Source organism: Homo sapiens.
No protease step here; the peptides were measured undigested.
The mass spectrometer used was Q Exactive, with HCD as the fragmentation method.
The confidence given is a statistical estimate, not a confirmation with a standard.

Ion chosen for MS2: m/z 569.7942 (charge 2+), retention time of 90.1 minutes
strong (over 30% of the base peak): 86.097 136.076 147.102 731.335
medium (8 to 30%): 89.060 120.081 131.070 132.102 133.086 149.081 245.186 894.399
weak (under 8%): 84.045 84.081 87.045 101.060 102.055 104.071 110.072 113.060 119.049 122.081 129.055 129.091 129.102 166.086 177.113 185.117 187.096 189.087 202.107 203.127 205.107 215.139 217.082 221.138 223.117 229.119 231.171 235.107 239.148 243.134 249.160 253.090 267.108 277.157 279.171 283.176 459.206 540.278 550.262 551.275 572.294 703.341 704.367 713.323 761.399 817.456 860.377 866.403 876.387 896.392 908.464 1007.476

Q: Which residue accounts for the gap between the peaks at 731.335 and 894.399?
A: The distance between the peaks is 163.064, which fits the residue mass of tyrosine (Y), 163.063.

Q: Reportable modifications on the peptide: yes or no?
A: The answer is no.

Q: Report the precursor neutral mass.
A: 1137.574 Da [(m/z − 1.00728) × 2].

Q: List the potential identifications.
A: HETSLYYLL (prob. 95%)

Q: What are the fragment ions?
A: 84.045: immonium E-H2O, 86.097: immonium L/I, 102.055: immonium E, 110.072: immonium H, 132.102: y1, 136.076: immonium Y, 189.087: int(TS), 245.186: y2, 267.108: b2, 550.262: b5-H2O, 703.341: a6, 713.323: b6-H2O, 731.335: b6, 866.403: a7, 876.387: b7-H2O, 894.399: b7, 1007.476: b8

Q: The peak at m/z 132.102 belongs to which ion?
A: The peak at m/z 132.102 is the ion y1, which here means the last residue (L), charge 1+.

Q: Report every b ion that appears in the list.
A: b2, b6, b7 and b8.

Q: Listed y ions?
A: y1 and y2.